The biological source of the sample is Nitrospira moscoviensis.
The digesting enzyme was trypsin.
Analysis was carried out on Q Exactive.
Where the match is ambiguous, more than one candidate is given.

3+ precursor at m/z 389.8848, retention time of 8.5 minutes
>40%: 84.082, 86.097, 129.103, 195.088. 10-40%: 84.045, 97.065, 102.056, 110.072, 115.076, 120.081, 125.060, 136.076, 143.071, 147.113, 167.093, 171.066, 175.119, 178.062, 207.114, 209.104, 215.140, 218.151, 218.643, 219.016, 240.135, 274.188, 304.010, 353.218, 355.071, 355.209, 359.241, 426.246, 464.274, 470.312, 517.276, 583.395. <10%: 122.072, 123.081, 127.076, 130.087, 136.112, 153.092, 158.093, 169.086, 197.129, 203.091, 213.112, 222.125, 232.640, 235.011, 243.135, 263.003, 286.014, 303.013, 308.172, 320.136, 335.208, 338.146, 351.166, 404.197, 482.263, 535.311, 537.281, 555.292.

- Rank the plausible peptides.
  EKLEIEAHAK (confident)

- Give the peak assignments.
  147.113 y1 | 218.151 y2 | 355.209 y3 | 426.246 y4 | 555.292 y5 | 129.103 y1-H2O | 130.087 y1-NH3 | 537.281 y5-H2O | 240.135 b2-H2O | 353.218 b3-H2O | 482.263 b4-H2O | 102.056 a1 | 320.136 int EAH-H2O | 338.146 int EAH | 84.045 immonium E-H2O | 84.082 immonium K-NH3 | 86.097 immonium L/I | 110.072 immonium H

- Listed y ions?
  y1, y2, y3, y4 and y5.

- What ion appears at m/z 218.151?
  The signal at m/z 218.151 is annotated y2: the last 2 residues (AK), charge 1+.

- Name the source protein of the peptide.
  Large ribosomal subunit protein bL9 (rplI, A0A0K2G6G8), residues 61 to 70.

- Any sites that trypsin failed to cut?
  1 missed: after K2.